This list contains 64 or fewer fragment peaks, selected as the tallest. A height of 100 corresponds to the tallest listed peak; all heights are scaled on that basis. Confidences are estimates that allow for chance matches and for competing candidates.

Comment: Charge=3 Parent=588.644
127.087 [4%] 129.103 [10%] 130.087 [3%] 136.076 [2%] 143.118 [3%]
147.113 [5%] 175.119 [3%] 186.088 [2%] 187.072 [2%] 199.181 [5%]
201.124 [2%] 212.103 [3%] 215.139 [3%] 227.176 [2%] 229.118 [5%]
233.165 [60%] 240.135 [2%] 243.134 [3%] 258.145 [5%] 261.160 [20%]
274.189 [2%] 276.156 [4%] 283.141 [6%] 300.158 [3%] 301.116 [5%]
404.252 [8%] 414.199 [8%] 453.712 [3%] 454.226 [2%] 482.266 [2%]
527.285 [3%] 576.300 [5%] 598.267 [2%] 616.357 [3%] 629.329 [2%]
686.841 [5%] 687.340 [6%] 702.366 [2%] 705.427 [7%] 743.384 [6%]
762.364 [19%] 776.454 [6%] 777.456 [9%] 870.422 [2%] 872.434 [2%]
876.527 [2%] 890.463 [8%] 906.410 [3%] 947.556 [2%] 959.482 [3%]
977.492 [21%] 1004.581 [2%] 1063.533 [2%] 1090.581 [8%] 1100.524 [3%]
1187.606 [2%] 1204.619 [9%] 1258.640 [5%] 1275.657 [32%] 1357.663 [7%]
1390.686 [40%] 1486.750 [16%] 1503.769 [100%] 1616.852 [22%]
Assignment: FLLDANLSKGEGDKEK (very high)
Modifications: none
Explained intensity: 82%
Backbone bonds with an ion: 13 of 15
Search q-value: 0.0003
Measured neutral mass: 1762.910 Da
Order not fixed by the main ion series: G10-E11, G12-D13
Annotation: 129.103 y1-H2O; 130.087 y1-NH3; 147.113 y1; 186.088 AN internal; 187.072 DA internal; 199.181 LL-CO internal; 201.124 LS internal; 227.176 LL internal; 229.118 LD internal; 233.165 a2; 258.145 y2-H2O; 261.160 b2; 276.156 y2; 300.158 LDA internal; 301.116 DAN internal; 404.252 y3; 414.199 LDAN internal; 576.300 y5; 629.329 y12-H2O^2; 686.841 y13-H2O^2; 687.340 y13-H2O^2 M+1; 743.384 y14-H2O^2; 762.364 y7; 890.463 y8; 959.482 y9-H2O; 977.492 y9; 1090.581 y10; 1204.619 y11; 1258.640 y12-NH3; 1275.657 y12; 1390.686 y13; 1486.750 y14-NH3; 1503.769 y14; 1616.852 y15

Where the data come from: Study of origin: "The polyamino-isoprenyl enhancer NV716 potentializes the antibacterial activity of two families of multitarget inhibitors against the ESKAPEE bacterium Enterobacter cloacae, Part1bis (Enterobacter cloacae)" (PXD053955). This sample is of Enterobacter cloacae origin. Conditions of this sample: strain: ATCC 23355; material: cell lysate; extract: streptavidin enrichment of click-labelled proteins. Digestion protease: trypsin. The experiment used Q Exactive Plus as its mass spectrometer. The peak lists were processed by MaxQuant, which moves fragments of known charge to their 1+ m/z.